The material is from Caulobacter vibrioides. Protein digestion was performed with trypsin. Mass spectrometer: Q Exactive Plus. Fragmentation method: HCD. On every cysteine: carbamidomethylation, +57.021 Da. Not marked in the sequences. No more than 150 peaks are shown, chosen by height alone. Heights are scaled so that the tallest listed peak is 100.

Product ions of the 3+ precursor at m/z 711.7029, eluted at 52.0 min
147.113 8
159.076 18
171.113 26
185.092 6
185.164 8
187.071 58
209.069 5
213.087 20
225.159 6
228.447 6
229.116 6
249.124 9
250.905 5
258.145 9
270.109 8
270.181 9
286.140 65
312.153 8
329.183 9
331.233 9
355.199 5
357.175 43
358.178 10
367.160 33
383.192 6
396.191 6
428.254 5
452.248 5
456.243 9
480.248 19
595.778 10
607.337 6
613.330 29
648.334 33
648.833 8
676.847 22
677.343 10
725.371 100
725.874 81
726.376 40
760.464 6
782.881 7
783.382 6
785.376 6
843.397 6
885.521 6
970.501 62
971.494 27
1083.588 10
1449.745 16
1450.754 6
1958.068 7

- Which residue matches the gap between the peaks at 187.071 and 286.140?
  The separation is 99.069, consistent with valine (V) at residue mass 99.068.

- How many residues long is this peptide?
  Number of residues: 20.

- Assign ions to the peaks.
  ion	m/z
y1	147.11
y3	331.23
y5	607.34
y8	970.50
y9	1083.59
y11++	648.33
y12++	676.85
y13	1449.75
y13++	725.37
y14++	782.88
b2	187.07
b3	286.14
b4	357.18
b5	456.24
a2	159.08
a3	258.15
a4	329.18
int VA	171.11
int DP-CO	185.09
int DP	213.09
int EV	229.12
int DPG	270.11
int VAV	270.18
int DPGP	367.16
int IDPG	383.19
int PGPDL	480.25
b4 13C	358.18
y11++ 13C	648.83
y12++ 13C	677.34
y13++ 13C	725.87
y13++ 13C2	726.38
y14++ 13C	783.38
y13 13C	1450.75

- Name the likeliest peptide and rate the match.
  1) GEVAVIDPGPDLPEHFEALK | very strong, 99%

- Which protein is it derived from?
  Hydroxyacylglutathione hydrolase (CCNA_00971, A0A0H3C530), residues 46 to 65.